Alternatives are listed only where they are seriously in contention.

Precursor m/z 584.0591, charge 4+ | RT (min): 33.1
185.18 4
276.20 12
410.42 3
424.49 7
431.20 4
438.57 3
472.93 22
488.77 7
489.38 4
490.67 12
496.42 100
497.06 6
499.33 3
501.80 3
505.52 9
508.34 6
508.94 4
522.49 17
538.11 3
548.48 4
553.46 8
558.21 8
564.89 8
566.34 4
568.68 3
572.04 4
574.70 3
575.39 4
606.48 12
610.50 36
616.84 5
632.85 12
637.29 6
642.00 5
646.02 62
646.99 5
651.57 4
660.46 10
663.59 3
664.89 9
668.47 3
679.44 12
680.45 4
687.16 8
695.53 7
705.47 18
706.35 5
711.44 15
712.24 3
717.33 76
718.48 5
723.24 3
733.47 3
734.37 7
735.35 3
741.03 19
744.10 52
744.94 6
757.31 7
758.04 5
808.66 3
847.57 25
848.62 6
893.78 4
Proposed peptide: LALLHGLEPVANETAQERDTR - very strong
Mods: none
Molecular formula: C99H165N31O34
Matched intensity: 62%
Bond coverage: 8 of 20
Protein: Uncharacterized protein (30M24.380, Q586P5)
Protein positions: 547-567
Protein's organism: Trypanosoma brucei
Matched peaks: b2+ = 185.18, y2+ = 276.20, b9++ = 472.93, y13+++ = 496.42, b10++ = 522.49, b5+ = 548.48, b11++ = 558.21, y10++ = 610.50, y11++ = 646.02, b13++ or y18+++ = 679.44, y12++ = 695.53, y19+++ = 717.33, y20+++ = 741.03, y13++ = 744.10, b8+ = 847.57, b8+ isotope = 848.62

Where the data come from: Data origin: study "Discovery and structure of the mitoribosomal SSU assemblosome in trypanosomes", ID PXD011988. The sample was prepared from Trypanosoma brucei brucei TREU927. Recorded for this sample: strain: TREU927; material: affinity-purified mitoribosomal small subunit assembly intermediate. Protease: trypsin. MS instrument: LTQ Orbitrap Elite. Expect fragment mass errors of up to 0.5 m/z.